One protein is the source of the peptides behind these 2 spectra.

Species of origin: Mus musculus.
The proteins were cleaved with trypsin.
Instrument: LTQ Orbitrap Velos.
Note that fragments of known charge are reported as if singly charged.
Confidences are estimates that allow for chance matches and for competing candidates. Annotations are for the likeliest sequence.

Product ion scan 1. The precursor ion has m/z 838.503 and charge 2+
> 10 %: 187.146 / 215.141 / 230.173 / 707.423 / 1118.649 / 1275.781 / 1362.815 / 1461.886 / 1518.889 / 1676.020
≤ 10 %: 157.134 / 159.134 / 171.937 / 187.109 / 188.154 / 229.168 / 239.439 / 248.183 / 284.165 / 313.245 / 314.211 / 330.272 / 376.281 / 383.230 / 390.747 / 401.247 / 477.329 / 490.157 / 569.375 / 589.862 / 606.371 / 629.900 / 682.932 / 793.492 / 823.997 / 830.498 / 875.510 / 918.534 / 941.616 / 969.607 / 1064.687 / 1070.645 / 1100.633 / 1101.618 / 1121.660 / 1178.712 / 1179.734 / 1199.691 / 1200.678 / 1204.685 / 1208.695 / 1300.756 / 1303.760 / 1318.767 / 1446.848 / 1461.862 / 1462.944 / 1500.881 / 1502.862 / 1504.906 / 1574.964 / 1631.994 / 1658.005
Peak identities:
mz,ion
376.28,y(1) +K[+229.1629]
477.33,y(2) +T
606.37,y(3) +E
707.42,y(4) +T
1064.69,y(5) +K[+229.1629]
1178.71,y(6) +N
589.86,y(6)^2
1275.78,y(7) +P
1362.82,y(8) +S
1461.86,y(9) +V
1574.96,y(10) +L
215.14,b(2) +TL
314.21,b(3) +V
401.25,b(4) +S
969.61,b(7) +PNK[+229.1629]
1070.65,b(8) +T
1199.69,b(9) +E
1300.76,b(10) +T
383.23,b(4)-H2O
187.15,a(2)
1676.02,precursor
187.11,internal-VS
284.17,internal-VSP
230.17,tag ion
Possible peptides:
* TLVSPNK[+229.1629]TETK[+229.1629] - 99%

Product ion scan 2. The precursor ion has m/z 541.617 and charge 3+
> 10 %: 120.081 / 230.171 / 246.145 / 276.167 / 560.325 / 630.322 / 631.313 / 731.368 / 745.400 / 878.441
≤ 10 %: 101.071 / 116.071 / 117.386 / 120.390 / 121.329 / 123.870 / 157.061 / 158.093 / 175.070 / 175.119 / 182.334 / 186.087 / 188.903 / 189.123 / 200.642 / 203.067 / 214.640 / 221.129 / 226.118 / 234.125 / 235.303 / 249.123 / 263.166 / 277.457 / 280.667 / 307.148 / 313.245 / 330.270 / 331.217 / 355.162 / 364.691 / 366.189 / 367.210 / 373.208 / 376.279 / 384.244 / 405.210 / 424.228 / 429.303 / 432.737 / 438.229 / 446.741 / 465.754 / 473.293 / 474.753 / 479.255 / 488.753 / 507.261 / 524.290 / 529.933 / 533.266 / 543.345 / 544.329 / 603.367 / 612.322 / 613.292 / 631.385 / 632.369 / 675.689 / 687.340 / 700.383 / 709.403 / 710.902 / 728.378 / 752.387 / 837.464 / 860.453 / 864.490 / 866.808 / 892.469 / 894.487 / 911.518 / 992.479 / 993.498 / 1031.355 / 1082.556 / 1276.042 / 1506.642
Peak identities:
mz,ion
175.12,y(1) +R
276.17,y(2) +T
405.21,y(3) +E
533.27,y(4) +Q
630.32,y(5) +P
731.37,y(6) +T
366.19,y(6)^2
878.44,y(7) +F
992.48,y(8) +N
710.90,y(10)^2 +K[+229.1629]A
203.07,b(2) +SD
560.33,b(3) +K[+229.1629]
280.67,b(3)^2
745.40,b(5) +AN
373.21,b(5)^2
892.47,b(6) +F
446.74,b(6)^2
158.09,y(1)-NH3
613.29,y(5)-NH3
307.15,y(5)-NH3^2
728.38,b(5)-NH3
364.69,b(5)-NH3^2
438.23,b(6)-NH3^2
488.75,b(7)-NH3^2
175.07,a(2)
186.09,internal-AN
221.13,internal-FT-CO
226.12,internal-PQ
249.12,internal-FT
355.16,internal-PQE
429.30,internal-K[+229.1629]A
473.29,internal-DK[+229.1629]
543.35,internal-K[+229.1629]AN
544.33,internal-DK[+229.1629]A
101.07,Q immonium
120.08,F immonium
230.17,tag ion
Possible peptides:
* SDK[+229.1629]ANFTPQETR - 99%

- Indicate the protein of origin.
  Breast carcinoma-amplified sequence 1 homolog (Bcas1, Q80YN3).

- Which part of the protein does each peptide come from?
  TLVSPNKTETK (293-303), SDKANFTPQETR (369-380).

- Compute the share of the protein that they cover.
  23 of 633 residues covered (4%).